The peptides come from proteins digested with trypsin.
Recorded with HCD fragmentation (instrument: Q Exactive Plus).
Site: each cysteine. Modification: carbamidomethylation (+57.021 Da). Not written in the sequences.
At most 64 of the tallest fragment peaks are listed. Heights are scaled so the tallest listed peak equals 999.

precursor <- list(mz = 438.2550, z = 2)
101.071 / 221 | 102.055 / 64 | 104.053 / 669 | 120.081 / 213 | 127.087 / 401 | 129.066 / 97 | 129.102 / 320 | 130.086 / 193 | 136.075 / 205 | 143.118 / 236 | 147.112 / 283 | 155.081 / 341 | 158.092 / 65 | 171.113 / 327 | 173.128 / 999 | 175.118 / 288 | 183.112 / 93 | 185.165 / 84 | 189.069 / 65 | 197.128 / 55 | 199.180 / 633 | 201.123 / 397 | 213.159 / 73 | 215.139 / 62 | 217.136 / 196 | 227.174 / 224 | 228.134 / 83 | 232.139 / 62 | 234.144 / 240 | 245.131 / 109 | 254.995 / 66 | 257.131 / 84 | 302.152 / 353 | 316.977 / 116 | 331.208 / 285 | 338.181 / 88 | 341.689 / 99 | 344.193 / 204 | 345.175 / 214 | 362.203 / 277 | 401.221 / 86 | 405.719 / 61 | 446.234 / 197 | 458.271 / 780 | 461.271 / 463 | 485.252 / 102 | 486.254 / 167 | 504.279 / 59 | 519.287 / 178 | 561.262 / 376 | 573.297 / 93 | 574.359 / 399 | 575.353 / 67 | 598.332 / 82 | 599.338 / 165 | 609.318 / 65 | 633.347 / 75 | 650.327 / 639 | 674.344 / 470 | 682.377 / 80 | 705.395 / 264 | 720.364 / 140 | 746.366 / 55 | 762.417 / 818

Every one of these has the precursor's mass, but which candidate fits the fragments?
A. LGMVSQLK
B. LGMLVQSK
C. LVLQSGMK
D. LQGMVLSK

B: LGMLVQSK.

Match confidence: 0.99
Assignments: 101.071 imm(Q), 104.053 imm(M), 129.102 y1-H2O, 130.086 y1-NH3, 143.118 a2, 147.112 y1, 171.113 b2, 234.144 y2, 302.152 b3, 344.193 y3-H2O, 345.175 y3-NH3, 362.203 y3, 401.221 int(GMLV), 461.271 y4, 574.359 y5, 705.395 y6, 762.417 y7